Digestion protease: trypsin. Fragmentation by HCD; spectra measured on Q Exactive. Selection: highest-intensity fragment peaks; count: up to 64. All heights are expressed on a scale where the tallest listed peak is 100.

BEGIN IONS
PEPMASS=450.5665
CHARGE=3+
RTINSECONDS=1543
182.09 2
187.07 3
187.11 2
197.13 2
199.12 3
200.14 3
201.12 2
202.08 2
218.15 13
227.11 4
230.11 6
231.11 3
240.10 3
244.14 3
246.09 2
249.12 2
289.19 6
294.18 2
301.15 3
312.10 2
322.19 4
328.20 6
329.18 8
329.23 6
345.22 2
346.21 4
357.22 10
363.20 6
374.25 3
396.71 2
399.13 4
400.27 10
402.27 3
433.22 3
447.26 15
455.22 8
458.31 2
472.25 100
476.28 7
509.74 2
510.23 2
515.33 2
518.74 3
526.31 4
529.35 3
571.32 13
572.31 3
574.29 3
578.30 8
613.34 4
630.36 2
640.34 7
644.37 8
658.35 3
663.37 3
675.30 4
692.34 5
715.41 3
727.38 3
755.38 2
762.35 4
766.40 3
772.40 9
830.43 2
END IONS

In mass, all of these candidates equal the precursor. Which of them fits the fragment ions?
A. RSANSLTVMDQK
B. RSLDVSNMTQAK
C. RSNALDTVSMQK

Final answer: B, RSLDVSNMTQAK. Looking at matched b and y ions, we get 1 for A, 11 for B and 1 for C.

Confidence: very high
Fragment assignments:
internal-VS 187.11
y2-H2O 200.14
y2-NH3 201.12
internal-SN 202.08
y2 218.15
b2-NH3 227.11
internal-TQ 230.11
b2 244.14
internal-NM 246.09
internal-VSN 301.15
y3-H2O 328.20
y3-NH3 329.18
a3 329.23
y3 346.21
b3 357.22
y4 447.26
b4-NH3 455.22
b4 472.25
b5 571.32
y5 578.30
a6 630.36
b6-H2O 640.34
b6 658.35
y6 692.34
y7-NH3 762.35
b7 772.40